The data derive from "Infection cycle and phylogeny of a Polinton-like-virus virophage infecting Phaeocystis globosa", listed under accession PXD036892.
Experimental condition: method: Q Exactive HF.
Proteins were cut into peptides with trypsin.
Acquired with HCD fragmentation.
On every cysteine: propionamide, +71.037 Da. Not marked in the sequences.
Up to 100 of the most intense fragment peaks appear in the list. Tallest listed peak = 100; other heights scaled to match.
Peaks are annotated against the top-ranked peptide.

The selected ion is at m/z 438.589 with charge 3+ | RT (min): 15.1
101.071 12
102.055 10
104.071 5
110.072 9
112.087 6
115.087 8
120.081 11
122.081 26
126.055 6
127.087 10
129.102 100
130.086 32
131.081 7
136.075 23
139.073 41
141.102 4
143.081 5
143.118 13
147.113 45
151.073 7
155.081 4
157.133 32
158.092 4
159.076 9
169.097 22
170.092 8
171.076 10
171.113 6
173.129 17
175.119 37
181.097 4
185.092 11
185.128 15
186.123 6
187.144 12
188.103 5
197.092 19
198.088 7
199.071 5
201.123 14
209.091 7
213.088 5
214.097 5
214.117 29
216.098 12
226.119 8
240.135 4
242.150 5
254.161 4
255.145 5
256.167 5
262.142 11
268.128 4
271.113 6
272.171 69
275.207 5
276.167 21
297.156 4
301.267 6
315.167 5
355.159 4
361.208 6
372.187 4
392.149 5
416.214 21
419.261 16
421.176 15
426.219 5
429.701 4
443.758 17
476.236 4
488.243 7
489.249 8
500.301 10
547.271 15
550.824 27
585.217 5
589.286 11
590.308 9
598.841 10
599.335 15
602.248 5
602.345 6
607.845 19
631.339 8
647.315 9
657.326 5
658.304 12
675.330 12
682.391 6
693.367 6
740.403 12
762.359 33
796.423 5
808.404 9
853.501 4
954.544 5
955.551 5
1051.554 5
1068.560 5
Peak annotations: 112.087 imm(R-NH3), 129.102 y1-H2O+, 130.086 y1-NH3+, 147.113 y1+, 186.123 a2+, 197.092 b2-NH3+, 214.117 b2+, 275.207 y2+, 297.156 b3-H2O+, 315.167 b3+, 419.261 y4+, 443.758 y8++, 500.301 y9++, 550.824 y10++, 598.841 y11-H2O++, 599.335 y11-NH3++, 607.845 y11++, 631.339 y6+
Proposed peptide: VNTLVRPDGSKK [0.99]
Molecular formula: C56H100N18O18; Backbone bonds with an ion: 8 of 11; Stretches of unproven order: V5-R6, P7-D8, G9-S10